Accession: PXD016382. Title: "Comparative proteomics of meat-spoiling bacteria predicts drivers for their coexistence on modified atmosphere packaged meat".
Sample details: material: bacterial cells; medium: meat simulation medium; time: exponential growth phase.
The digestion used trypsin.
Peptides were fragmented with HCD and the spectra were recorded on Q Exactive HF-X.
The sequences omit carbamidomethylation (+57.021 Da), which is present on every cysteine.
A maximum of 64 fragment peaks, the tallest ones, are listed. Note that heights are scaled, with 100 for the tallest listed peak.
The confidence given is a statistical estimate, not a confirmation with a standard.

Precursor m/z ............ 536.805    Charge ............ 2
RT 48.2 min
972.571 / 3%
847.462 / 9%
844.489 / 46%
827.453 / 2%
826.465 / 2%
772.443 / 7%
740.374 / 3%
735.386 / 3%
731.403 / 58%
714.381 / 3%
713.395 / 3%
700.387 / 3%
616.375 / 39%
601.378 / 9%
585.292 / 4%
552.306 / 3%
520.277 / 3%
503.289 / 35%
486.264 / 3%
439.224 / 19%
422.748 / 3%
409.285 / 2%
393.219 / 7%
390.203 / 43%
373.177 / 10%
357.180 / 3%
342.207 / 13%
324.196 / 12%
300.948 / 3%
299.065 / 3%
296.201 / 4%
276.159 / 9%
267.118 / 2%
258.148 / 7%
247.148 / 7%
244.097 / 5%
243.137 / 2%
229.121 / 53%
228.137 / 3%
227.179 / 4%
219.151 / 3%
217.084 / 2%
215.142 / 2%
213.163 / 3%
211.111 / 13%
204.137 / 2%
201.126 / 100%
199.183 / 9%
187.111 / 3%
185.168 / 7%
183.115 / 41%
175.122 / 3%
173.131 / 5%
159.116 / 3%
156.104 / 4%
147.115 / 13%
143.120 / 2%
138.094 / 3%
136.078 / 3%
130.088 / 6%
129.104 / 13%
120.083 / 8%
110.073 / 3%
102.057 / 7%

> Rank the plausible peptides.
1. EVLDLINEK, probability 99%

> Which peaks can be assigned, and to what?
147.12 y1 | 276.16 y2 | 390.20 y3 | 503.29 y4 | 616.38 y5 | 731.40 y6 | 844.49 y7 | 422.75 y7^2+ | 229.12 b2 | 342.21 b3 | 129.10 y1-H2O | 130.09 y1-NH3 | 258.15 y2-H2O | 373.18 y3-NH3 | 486.26 y4-NH3 | 713.40 y6-H2O | 714.38 y6-NH3 | 211.11 b2-H2O | 324.20 b3-H2O | 439.22 b4-H2O | 552.31 b5-H2O | 102.06 a1 | 201.13 a2 | 185.17 int(VL-CO) | 199.18 int(LI-CO) | 213.16 int(VL) | 227.18 int(LI) | 228.14 int(IN) | 244.10 int(NE) | 357.18 int(INE)

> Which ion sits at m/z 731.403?
The signal at m/z 731.403 is annotated y6: the last 6 residues (DLINEK), charge 1+.